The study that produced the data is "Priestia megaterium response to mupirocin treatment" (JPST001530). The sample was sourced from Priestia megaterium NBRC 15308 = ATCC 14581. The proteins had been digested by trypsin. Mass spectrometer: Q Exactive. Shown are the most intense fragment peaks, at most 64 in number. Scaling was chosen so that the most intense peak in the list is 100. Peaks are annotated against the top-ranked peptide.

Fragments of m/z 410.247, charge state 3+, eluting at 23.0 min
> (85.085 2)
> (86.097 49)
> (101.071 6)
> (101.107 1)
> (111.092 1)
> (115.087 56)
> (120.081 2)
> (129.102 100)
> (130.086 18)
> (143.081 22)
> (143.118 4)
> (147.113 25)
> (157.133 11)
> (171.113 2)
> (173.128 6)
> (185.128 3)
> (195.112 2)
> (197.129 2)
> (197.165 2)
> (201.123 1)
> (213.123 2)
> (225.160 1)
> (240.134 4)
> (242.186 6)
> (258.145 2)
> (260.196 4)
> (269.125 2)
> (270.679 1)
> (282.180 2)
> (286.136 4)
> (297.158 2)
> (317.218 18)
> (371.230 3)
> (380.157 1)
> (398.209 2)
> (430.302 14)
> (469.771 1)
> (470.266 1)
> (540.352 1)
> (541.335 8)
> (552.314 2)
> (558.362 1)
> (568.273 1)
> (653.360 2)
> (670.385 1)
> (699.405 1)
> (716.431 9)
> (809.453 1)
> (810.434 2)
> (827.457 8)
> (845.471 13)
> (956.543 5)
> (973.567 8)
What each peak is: y1 +K 147.113, y2 +L 260.196, y3 +G 317.218, y4 +L 430.302, y5 +Q 558.362, y7 +GT 716.431, y8 +E 845.471, y9 +K 973.567, b2 +AA 143.081, y1-H2O 129.102, y1-NH3 130.086, y2-H2O 242.186, y5-NH3 541.335, y7-NH3 699.405, y8-H2O 827.457, y9-NH3 956.543, b6-H2O 552.314, b7-H2O 653.360, a2 115.087, internal-LG-CO 143.118, internal-AI-CO 157.133, internal-LG 171.113, internal-AI 185.128, internal-KE-H2O 240.134, internal-KE 258.145, internal-IKE 371.230, imm. L/I 86.097, imm. Q 101.071, imm. K 101.107
Putative peptide: AAIKEGTQLGLK
Match confidence: very strong, 99%
Competing matches: none
Mods: none | Formula: C54H97N15O17 | Intensity explained: 90% | Bond coverage: 9 of 11 | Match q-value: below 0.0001 | Source protein: Adenylate kinase (adk, A0A0B6AEB3) | Neutral mass: 1227.719 Da | Residues whose order the peaks leave open: G6-T7